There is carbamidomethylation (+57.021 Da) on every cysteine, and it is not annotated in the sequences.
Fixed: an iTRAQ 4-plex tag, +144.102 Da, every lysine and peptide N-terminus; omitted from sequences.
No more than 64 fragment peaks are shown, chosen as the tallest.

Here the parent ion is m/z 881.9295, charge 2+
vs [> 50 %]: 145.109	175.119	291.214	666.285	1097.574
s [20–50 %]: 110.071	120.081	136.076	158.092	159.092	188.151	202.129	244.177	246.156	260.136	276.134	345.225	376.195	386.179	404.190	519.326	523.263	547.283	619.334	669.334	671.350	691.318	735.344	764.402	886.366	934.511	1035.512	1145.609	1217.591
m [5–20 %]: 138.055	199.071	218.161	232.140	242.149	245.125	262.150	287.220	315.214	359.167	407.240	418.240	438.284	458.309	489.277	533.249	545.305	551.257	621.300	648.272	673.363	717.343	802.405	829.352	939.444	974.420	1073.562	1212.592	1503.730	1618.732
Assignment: DGSFDYGIFQINSR, probability 0.99
Modifications: only the fixed ones
Matched intensity: 50%
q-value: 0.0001
Neutral mass: 1761.844 Da
Residues the ladder does not order: G2-S3, F9-Q10
Peaks accounted for: y1 at 175.119; y2 at 262.150; y3 at 376.195; y4 at 489.277; y6 at 764.402; y8 at 934.511; y9 at 1097.574; y10 at 1212.592; y13 at 1503.730; b1 at 260.136; b3 at 404.190; b4 at 551.257; b5 at 666.285; b6 at 829.352; b7 at 886.366; y1-NH3 at 158.092; y2-NH3 at 245.125; y3-NH3 at 359.167; b3-H2O at 386.179; b4-H2O at 533.249; b5-H2O at 648.272; a1 at 232.140; a4 at 523.263; internal QI at 242.149; internal FQ at 276.134; imm F at 120.081; imm Y at 136.076; whole tag at 145.109

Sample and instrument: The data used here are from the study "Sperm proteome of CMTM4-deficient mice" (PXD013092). The biological source of the sample is Mus musculus. Sample details: material: sperm; itraq mix: Cmtm4 knockout and wild type. The proteins were cleaved with trypsin. MS/MS acquired on Q Exactive.